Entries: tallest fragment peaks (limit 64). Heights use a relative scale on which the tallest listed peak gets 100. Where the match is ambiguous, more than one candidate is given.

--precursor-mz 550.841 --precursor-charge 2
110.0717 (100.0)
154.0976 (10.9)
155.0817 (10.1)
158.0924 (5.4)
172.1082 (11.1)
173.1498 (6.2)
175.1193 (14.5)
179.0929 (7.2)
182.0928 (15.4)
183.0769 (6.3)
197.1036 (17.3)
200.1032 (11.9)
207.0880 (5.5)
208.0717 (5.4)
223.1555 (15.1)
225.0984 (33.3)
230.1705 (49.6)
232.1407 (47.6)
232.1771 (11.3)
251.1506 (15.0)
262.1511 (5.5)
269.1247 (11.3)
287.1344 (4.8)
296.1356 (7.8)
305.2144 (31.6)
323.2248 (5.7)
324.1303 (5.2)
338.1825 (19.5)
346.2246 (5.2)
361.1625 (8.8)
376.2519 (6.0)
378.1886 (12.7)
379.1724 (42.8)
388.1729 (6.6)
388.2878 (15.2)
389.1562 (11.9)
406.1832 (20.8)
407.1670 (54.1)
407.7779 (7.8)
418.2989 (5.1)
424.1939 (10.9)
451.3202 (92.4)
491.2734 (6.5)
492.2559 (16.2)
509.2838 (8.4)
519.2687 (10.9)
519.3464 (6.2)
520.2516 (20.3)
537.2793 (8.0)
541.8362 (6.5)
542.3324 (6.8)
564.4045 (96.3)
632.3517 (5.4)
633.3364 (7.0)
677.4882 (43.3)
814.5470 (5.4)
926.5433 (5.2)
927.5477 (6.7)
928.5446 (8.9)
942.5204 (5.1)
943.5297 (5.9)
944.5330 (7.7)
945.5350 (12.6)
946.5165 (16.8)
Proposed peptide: QASHLLK[TMTpro]
Confidence: 98%
Other candidates: none
Mods: a TMTpro tag on K7
Bond coverage: 5 of 6
Neutral mass: 1099.667 Da
Order not shown by the fragments: Q1-A2
Assigned peaks:
- 110.0717: H immonium
- 172.1082: a2
- 182.0928: b2-H2O
- 183.0769: b2-NH3
- 197.1036: SH-CO internal
- 200.1032: b2
- 207.0880: SH-H2O internal
- 223.1555: HL-CO internal
- 225.0984: SH internal
- 251.1506: HL internal
- 269.1247: b3-H2O
- 287.1344: b3
- 296.1356: ASH internal
- 305.2144: tag ion
- 338.1825: SHL internal
- 406.1832: b4-H2O
- 407.1670: b4-NH3
- 407.7779: y4^2
- 424.1939: b4
- 451.3202: y1
- 509.2838: a5
- 519.2687: b5-H2O
- 520.2516: b5-NH3
- 537.2793: b5
- 541.8362: prec-H2O^2
- 542.3324: prec-NH3^2
- 564.4045: y2
- 632.3517: b6-H2O
- 633.3364: b6-NH3
- 677.4882: y3
- 814.5470: y4

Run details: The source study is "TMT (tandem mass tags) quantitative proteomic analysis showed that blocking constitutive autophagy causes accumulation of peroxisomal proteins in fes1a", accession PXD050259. Species of origin: Arabidopsis thaliana. Digestion: trypsin. Fragment spectra were generated by HCD and measured on Q Exactive HF.